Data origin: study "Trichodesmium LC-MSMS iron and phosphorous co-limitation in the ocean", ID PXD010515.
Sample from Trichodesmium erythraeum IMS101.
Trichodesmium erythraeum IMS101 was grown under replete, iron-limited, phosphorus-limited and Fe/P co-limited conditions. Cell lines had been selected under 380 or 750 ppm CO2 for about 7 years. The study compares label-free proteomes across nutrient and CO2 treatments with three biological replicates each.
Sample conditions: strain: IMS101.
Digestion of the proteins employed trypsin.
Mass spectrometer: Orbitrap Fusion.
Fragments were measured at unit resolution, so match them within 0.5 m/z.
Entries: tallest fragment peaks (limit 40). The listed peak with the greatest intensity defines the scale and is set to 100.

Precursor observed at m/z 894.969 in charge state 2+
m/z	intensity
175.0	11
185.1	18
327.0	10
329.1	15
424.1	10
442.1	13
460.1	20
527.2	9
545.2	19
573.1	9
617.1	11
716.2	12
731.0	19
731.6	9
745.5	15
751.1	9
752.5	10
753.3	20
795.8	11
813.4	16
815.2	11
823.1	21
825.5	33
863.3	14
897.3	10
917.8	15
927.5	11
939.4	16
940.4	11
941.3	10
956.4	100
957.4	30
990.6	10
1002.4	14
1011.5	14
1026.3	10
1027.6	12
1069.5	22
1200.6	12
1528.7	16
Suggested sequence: FIPSGSMLPTLQINDR
Confidence: 90%
Formula: C79H129N21O24S
Calculated monoisotopic mass: 1787.9240 Da
Matched intensity: 37%
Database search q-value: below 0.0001
Source protein: Signal peptidase I (Tery_2178, Q113B5)
Residues the ladder does not order: F1-I2, S4-S6, P9-D15
Fragment matches:
  175.0 y1+
  716.2 y13++
  815.2 b8-H2O+
  939.4 y8-NH3+
  940.4 y8-NH3+ isotope
  956.4 y8+
  957.4 y8+ isotope
  1069.5 y9+
  1200.6 y10+
  1528.7 y14+